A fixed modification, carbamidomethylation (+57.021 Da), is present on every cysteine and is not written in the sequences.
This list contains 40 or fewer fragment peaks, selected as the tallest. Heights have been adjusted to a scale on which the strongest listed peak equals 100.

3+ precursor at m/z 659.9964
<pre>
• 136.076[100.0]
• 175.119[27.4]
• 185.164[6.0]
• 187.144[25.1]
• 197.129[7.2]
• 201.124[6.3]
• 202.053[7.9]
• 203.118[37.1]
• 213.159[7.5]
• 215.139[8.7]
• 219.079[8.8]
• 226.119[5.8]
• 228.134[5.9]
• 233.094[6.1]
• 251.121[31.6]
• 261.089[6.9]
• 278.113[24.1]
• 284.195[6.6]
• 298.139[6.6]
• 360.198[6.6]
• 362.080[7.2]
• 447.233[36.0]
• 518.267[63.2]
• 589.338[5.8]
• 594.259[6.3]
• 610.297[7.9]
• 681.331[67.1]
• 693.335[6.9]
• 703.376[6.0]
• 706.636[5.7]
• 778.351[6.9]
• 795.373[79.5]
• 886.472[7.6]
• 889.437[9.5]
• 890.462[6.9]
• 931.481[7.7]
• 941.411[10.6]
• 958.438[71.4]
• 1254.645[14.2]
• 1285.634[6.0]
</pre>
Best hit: FMESVVLTLYNYASNAR
ID confidence: 0.99
Modifications: none
Precursor mass error: +0.4 ppm
Bond coverage: 8 of 16
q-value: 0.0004
Taxon: Nematostella vectensis
Order taken from the database: F1-V5, V6-L9, N15-A16
Peaks accounted for:
<pre>
• 136.076[100.0] imm Y
• 175.119[27.4] y1
• 185.164[6.0] VL-CO internal
• 187.144[25.1] LT-CO internal
• 197.129[7.2] LT-H2O internal
• 201.124[6.3] unknown
• 202.053[7.9] unknown
• 203.118[37.1] unknown
• 213.159[7.5] VL internal
• 215.139[8.7] LT internal
• 219.079[8.8] unknown
• 226.119[5.8] unknown
• 228.134[5.9] unknown
• 233.094[6.1] ME-CO internal
• 251.121[31.6] a2
• 261.089[6.9] ME internal
• 278.113[24.1] YN internal
• 284.195[6.6] unknown
• 298.139[6.6] unknown
• 360.198[6.6] y3
• 362.080[7.2] unknown
• 447.233[36.0] y4
• 518.267[63.2] y5
• 589.338[5.8] unknown
• 594.259[6.3] b5
• 610.297[7.9] unknown
• 681.331[67.1] y6
• 693.335[6.9] unknown
• 703.376[6.0] unknown
• 706.636[5.7] unknown
• 778.351[6.9] y7-NH3
• 795.373[79.5] y7
• 886.472[7.6] unknown
• 889.437[9.5] unknown
• 890.462[6.9] unknown
• 931.481[7.7] unknown
• 941.411[10.6] y8-NH3
• 958.438[71.4] y8
• 1254.645[14.2] unknown
• 1285.634[6.0] unknown
</pre>

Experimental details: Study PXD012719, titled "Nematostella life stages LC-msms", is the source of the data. Sampled organism(s): Nematostella vectensis. Enzymatic digestion was performed using trypsin. The mass spectrometer was Q Exactive. Charge deconvolution was applied to those fragments whose charge was readable.